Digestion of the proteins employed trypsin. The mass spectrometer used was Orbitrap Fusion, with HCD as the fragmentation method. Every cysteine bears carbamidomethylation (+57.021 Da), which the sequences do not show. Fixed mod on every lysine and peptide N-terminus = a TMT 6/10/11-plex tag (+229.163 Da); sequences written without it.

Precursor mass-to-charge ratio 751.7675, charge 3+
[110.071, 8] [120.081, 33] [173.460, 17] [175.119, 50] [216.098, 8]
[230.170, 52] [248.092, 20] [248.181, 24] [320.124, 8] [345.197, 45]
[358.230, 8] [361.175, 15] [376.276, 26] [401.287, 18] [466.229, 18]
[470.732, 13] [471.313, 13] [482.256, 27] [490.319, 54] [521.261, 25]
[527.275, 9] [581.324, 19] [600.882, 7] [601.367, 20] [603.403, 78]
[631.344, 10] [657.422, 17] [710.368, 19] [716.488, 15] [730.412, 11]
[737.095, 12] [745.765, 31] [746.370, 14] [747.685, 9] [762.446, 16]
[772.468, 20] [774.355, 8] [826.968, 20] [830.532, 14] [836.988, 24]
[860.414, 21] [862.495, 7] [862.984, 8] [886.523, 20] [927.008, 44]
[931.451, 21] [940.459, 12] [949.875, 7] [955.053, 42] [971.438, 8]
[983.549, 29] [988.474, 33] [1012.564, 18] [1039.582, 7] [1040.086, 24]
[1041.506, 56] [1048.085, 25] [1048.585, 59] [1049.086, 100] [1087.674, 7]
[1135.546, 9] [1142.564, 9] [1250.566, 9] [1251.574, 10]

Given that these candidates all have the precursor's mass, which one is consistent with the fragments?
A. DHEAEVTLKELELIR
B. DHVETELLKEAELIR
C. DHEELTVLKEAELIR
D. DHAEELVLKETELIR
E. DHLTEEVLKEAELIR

Final answer: B, DHVETELLKEAELIR. Ion matches (b and y): 11 for A, 23 for B, 17 for C, 10 for D and 17 for E.

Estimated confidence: 99%
Assignments:
| m/z | ion |
|---|---|
| 110.071 | immonium H |
| 175.119 | y1 |
| 230.170 | whole tag |
| 345.197 | b1 |
| 401.287 | y3 |
| 470.732 | b6++ |
| 482.256 | b2 |
| 527.275 | b7++ |
| 581.324 | b3 |
| 600.882 | y8++ |
| 601.367 | y5 |
| 657.422 | y9++ |
| 710.368 | b4 |
| 730.412 | y6 |
| 745.765 | precursor-H2O+++ |
| 762.446 | b9++ |
| 772.468 | y11++ |
| 826.968 | b10++ |
| 836.988 | y12++ |
| 886.523 | y13++ |
| 927.008 | b12++ |
| 940.459 | b6 |
| 955.053 | y14++ |
| 983.549 | b13++ |
| 1040.086 | b14++ |
| 1087.674 | y7 |
Looks chimeric with: QLCDNAGFDATNILNK, 3+, precursor 751.40. Ions: y1 376.276, b2 471.313, y2 490.319, y3 603.403, b3 631.344, y4 716.488, b4 746.370, y5 830.532, b5 860.414, b6 931.451, b7 988.474, b8 1135.546, b9 1250.566